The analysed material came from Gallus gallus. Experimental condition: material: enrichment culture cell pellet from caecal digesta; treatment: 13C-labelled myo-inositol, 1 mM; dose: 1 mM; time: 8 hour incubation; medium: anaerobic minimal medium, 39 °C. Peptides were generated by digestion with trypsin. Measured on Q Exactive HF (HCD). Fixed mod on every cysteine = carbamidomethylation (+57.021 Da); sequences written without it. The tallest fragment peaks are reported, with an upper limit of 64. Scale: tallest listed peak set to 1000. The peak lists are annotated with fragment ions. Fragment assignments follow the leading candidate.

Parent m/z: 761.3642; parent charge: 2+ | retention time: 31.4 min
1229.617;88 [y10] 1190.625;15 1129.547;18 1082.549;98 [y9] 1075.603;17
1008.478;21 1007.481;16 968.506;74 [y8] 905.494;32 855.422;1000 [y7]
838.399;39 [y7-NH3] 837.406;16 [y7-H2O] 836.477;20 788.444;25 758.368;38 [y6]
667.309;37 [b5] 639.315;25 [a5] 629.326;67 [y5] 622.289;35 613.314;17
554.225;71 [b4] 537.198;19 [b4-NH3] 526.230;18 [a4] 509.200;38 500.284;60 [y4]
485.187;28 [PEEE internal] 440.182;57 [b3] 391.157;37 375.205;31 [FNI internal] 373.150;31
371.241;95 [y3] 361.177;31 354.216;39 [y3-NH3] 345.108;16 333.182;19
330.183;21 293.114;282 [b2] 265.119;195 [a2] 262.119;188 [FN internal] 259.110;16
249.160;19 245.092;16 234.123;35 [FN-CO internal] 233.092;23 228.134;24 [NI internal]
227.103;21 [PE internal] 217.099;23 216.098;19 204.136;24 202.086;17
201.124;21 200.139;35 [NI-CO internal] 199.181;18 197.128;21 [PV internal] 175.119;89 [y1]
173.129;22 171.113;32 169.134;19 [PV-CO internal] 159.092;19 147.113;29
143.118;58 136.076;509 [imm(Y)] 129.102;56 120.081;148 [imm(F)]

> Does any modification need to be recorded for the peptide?
No.

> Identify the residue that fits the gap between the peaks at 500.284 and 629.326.
Gap 129.042: glutamate (E), residue mass 129.043.

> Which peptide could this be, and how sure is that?
YEFNIPEEEPVR
Chance of being right: 99%

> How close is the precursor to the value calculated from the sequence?
The calculated m/z is 761.3646, so the error is -0.6 ppm.

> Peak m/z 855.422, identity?
For m/z 855.422, the assignment is y7: the last 7 residues (PEEEPVR), charge 1+.

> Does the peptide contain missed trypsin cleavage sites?
It has none.